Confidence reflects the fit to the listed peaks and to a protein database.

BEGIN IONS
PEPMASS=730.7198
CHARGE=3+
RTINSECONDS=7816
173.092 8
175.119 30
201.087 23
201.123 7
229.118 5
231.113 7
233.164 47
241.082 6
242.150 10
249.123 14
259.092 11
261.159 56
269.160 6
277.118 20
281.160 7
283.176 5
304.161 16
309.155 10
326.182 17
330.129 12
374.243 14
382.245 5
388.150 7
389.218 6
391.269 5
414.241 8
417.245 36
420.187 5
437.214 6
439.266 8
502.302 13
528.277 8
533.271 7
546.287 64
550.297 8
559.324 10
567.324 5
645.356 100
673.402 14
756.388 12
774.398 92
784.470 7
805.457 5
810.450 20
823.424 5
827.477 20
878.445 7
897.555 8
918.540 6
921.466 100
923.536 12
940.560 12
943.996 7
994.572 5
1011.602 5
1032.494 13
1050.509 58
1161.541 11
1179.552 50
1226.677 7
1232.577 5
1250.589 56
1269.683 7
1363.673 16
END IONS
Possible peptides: unassigned

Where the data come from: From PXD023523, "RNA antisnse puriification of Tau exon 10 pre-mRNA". Sampled organism(s): Homo sapiens. Recorded for this sample: strain: SH-SY5Y; material: cells; genotype: stably expressing Tau minigene; treatment: Tau minigene pre-mRNA probe pull-down; extract: RNA antisense purification after UV crosslinking. The enzyme used for digestion was trypsin. Instrument: Q Exactive HF; fragmentation: HCD.